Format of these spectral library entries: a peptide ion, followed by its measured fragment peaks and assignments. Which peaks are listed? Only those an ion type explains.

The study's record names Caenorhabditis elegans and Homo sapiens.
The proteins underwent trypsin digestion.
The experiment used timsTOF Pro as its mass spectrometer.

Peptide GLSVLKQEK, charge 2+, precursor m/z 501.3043
  258.142	21 = b3
  323.199	16 = y5(2+)
  339.204	20 = b4-18
  357.212	39 = b4
  370.244	23 = internal-LKQ
  372.731	18 = y6(2+)
  386.200	16 = y3-18
  404.213	32 = y3
  470.298	21 = b5
  514.297	19 = y4-18
  532.311	223 = y4
  627.381	55 = y5-18
  645.395	464 = y5
  708.429	17 = b7-18
  744.457	91 = y6
  814.468	25 = y7-17
  831.486	719 = y7
  838.474	31 = b8-17
  855.500	46 = b8
  1001.600	999 = prec
Confidence: near certain, 99%

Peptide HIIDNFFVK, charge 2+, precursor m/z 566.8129
  246.180	14 = y2
  251.150	19 = b2
  343.160	20 = internal-IDN
  364.239	17 = b3
  393.251	46 = y3
  479.264	48 = b4
  593.304	142 = b5
  654.351	51 = y5
  712.375	20 = a6
  723.355	38 = b6-17
  740.370	219 = b6
  769.389	56 = y6
  882.469	327 = y7
  887.440	136 = b7
  958.520	14 = a8
  986.507	14 = b8
  995.554	122 = y8
  1132.616	999 = prec
Confidence: near certain, 99%